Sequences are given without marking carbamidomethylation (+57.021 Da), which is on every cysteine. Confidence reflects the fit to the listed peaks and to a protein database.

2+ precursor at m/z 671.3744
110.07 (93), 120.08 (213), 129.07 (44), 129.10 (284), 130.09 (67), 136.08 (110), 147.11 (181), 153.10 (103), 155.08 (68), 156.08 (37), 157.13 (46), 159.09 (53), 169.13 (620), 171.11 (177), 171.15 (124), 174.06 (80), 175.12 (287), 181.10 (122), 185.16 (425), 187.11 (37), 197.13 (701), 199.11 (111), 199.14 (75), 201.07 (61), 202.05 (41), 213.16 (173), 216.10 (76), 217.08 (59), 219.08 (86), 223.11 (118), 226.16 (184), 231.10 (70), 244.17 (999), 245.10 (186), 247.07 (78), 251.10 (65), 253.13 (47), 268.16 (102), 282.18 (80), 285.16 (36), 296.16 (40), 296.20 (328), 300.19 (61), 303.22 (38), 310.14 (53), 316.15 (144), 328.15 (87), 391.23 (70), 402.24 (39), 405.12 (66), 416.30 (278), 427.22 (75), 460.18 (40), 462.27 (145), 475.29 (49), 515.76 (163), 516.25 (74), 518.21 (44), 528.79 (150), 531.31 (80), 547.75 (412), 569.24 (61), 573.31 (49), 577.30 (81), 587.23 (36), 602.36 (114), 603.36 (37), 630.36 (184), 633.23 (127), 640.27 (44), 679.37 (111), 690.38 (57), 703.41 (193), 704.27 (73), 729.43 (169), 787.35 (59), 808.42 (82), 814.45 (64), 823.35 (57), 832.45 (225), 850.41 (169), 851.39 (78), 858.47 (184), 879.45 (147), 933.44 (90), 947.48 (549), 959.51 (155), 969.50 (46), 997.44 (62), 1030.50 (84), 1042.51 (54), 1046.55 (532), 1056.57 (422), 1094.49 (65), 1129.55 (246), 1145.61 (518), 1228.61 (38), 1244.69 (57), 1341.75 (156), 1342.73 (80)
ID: PVVVDETADIKR (99%)
Molecular formula: C58H100N16O20 | Monoisotopic mass: 1340.7300 Da | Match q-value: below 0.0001 | Neutral mass: 1340.734 Da
Interpreted peaks: 169.13 -> a2 | 175.12 -> y1 | 197.13 -> b2 | 296.20 -> b3 | 303.22 -> y2 | 416.30 -> y3 | 573.31 -> y10++ | 602.36 -> y5 | 703.41 -> y6 | 814.45 -> y7-H2O | 832.45 -> y7 | 947.48 -> y8 | 1046.55 -> y9 | 1145.61 -> y10 | 1244.69 -> y11

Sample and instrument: Proteins were digested with trypsin. Which instrument and fragmentation? Q Exactive and HCD.